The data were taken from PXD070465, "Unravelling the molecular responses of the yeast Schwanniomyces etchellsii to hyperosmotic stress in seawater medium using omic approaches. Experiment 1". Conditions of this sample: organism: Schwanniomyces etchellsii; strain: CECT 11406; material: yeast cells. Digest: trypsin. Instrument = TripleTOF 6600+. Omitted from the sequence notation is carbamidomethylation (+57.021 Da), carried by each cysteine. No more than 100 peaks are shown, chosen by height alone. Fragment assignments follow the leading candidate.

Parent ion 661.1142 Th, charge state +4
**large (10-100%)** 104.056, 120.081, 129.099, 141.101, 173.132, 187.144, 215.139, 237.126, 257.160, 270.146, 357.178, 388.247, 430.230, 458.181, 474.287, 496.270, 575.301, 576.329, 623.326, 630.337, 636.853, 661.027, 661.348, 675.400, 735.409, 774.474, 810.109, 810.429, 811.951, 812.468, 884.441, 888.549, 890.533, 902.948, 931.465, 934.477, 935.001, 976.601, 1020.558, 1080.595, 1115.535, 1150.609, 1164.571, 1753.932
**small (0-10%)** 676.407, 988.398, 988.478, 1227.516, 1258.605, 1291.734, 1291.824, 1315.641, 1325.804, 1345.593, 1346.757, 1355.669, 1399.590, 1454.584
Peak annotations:
388.247	y3 +LQK
576.329	y5 +ST
675.400	y6 +V
774.474	y7 +V
215.139	b2 +TL
811.951	b14^2+
1753.932	b15 +M
934.477	b16^2+ +N
623.326	b16^3+
257.160	y2-H2O
575.301	y10-NH3^2+
187.144	a2
430.230	int. STLQ
120.081	immonium F
676.407	y6 13C
Proposed peptide: TLIGVQHLIKEDQFMNVVSTLQK - highly likely
Theoretical neutral mass: 2640.4309 Da; Precursor error: -1.2 ppm; Cleavages seen: 7 of 22